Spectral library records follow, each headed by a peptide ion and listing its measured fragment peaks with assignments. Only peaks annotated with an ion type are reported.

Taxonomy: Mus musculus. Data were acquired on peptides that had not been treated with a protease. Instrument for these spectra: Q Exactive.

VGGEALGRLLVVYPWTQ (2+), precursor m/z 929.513
(101.07) 4 (imm Q)
(102.06) 5 (imm E)
(129.07) 2 (y1-H2O)
(129.10) 25 (a2)
(130.05) 4 (y1-NH3)
(136.08) 31 (imm Y)
(147.08) 10 (y1)
(159.09) 8 (imm W)
(231.10) 3 (y2-NH3)
(233.13) 2 (int YP-CO)
(248.12) 23 (y2)
(256.15) 7 (int PW-CO)
(261.12) 4 (int YP)
(284.14) 26 (int PW)
(288.13) 2 (int WT)
(367.17) 3 (int PWT-H2O)
(385.19) 17 (int PWT)
(416.19) 2 (y3-H2O)
(434.20) 5 (y3)
(447.20) 4 (int YPW)
(483.79) 3 (b10++)
(513.25) 15 (y4-H2O)
(531.26) 60 (y4)
(548.25) 4 (int YPWT)
(676.31) 5 (y5-H2O)
(694.32) 36 (y5)
(740.40) 4 (b8)
(853.48) 2 (b9)
(892.46) 1 (y7)
(938.58) 3 (a10)
(966.57) 9 (b10)
(1037.64) 4 (a11)
(1065.65) 33 (b11)
(1164.71) 60 (b12)
(1299.78) 29 (a13)
(1327.77) 100 (b13)
(1610.92) 6 (b15)
Est. probability: 98%

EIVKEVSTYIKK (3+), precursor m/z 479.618
(102.06) 10 (a1)
(129.10) 100 (y1-H2O)
(130.09) 15 (y1-NH3)
(136.08) 30 (imm Y)
(147.11) 21 (y1)
(215.14) 16 (a2)
(225.12) 2 (b2-H2O)
(243.13) 3 (b2)
(257.20) 3 (y2-H2O)
(275.21) 8 (y2)
(276.18) 2 (y4++)
(357.21) 3 (int VKE)
(370.22) 2 (y6++)
(388.29) 7 (y3)
(548.33) 6 (y9++)
(551.36) 11 (y4)
(581.33) 11 (b5-H2O)
(582.32) 4 (b5-NH3)
(599.34) 2 (b5)
(652.41) 12 (y5)
(680.39) 5 (b6-H2O)
(739.44) 9 (y6)
(767.42) 2 (b7-H2O)
(967.55) 5 (y8)
(1194.71) 10 (y10)
Est. probability: 99%

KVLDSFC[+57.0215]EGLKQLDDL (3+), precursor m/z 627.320
(101.07) 12 (imm Q)
(102.05) 23 (imm E)
(120.08) 73 (imm F)
(132.10) 79 (y1)
(133.04) 19 (imm C(cam))
(229.12) 38 (y2-H2O)
(247.13) 39 (y2)
(300.15) 6 (int EGL)
(341.25) 8 (b3)
(456.28) 10 (b4)
(485.27) 9 (int KQLD)
(543.31) 12 (b5)
(672.36) 8 (b6-H2O)
(690.38) 35 (b6)
(713.38) 16 (y6-H2O)
(731.39) 18 (y6)
(832.39) 6 (b7-H2O)
(850.40) 10 (b7)
(883.48) 6 (y8-H2O)
(901.49) 10 (y8)
(979.46) 9 (b8)
(1036.46) 18 (b9)
(1149.56) 33 (b10)
(1277.66) 7 (b11)
(1387.70) 16 (b12-H2O)
(1405.70) 44 (b12)
(1518.79) 15 (b13)
(1615.80) 13 (b14-H2O)
(1633.82) 58 (b14)
(1730.83) 14 (b15-H2O)
(1748.85) 100 (b15)
Est. probability: 99%